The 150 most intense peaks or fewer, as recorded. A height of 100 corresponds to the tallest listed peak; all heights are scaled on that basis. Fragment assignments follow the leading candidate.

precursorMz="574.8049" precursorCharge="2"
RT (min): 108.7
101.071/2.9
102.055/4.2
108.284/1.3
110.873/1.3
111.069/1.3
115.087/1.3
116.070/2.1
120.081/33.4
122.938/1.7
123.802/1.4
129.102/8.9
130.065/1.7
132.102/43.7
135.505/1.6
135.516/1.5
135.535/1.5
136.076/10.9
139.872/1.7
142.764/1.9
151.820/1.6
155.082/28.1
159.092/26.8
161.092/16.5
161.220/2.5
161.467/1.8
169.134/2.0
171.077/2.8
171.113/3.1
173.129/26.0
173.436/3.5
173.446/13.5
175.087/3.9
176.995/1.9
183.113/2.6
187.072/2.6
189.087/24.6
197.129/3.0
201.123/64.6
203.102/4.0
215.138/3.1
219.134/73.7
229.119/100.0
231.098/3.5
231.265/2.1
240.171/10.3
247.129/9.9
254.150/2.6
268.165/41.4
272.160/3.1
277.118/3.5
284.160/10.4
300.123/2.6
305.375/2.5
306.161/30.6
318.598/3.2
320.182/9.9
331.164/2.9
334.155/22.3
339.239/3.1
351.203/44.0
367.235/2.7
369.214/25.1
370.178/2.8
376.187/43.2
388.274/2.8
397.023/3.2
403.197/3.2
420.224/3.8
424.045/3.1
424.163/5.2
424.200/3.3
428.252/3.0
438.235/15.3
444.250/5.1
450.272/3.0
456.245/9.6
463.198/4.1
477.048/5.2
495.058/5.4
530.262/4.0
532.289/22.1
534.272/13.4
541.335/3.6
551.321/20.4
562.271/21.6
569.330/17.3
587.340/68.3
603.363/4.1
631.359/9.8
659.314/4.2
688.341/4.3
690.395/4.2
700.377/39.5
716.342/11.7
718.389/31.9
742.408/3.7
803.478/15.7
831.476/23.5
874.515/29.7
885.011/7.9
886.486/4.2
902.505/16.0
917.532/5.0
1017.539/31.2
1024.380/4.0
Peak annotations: b2 (229.119); y2 (219.134); y6 (587.340); a2 (201.123); y1 (132.102); b3 (376.187); internal PGL (268.165); imm(F) (120.081); imm(W) (159.092); internal PGLT (369.214); b4 (562.271); y6-H2O (569.330); a4 (534.272); b6 (716.342); y3 (320.182); internal PGLTS (456.245); b5 (659.314); imm(E) (102.055); internal EFW (463.198); internal GLT (272.160); internal GLT-H2O (254.150)
Rank 1: VEFWPGLTSL (near certain, 99%)
Elemental formula: C56H81N11O15
Matched intensity: 47%
Bond coverage: 8 of 9
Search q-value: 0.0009
Observed mass: 1147.595 Da

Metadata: The sample comes from Homo sapiens. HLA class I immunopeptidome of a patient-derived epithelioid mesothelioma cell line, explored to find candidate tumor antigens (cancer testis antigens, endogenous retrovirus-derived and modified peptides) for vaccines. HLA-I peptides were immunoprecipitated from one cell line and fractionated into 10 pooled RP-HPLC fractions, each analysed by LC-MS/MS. There was no protease digestion in this experiment. The mass spectrometer was Orbitrap Fusion.